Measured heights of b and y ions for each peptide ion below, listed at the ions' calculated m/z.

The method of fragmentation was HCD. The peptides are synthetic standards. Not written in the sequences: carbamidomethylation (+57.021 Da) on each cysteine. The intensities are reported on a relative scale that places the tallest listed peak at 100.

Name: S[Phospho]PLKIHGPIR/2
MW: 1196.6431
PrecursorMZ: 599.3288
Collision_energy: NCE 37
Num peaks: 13
175.119 43 y1
288.203 4 y2
290.172 11 y5^2
378.142 11 b3
385.256 12 y3
410.761 15 y7^2
442.277 52 y4
467.303 8 y8^2
515.830 13 y9^2
579.336 87 y5
692.420 68 y6
820.515 100 y7
933.599 12 y8

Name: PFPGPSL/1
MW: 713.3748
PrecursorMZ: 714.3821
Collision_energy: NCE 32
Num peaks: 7
245.128 8 b2
316.187 30 y3
342.181 1 b3
373.208 13 y4
399.203 3 b4
470.261 100 y5
617.329 10 y6

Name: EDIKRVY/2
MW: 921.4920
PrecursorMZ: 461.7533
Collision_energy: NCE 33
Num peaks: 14
182.081 63 y1
245.077 16 b2
281.150 4 y2
283.176 4 y4^2
321.682 11 b5^2
339.719 54 y5^2
371.216 28 b6^2
397.232 15 y6^2
437.251 47 y3
565.346 100 y4
642.357 6 b5
678.430 32 y5
741.425 10 b6
793.457 16 y6

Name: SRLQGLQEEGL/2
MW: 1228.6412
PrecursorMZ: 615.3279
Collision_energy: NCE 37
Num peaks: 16
132.102 76 y1
189.123 77 y2
244.140 17 b2
271.656 4 b5^2
318.166 4 y3
328.198 10 b6^2
357.224 10 b3
392.227 6 b7^2
456.749 10 b8^2
485.283 44 b4
542.305 51 b5
655.389 100 b6
783.447 95 b7
912.490 86 b8
1041.532 53 b9
1098.554 37 b10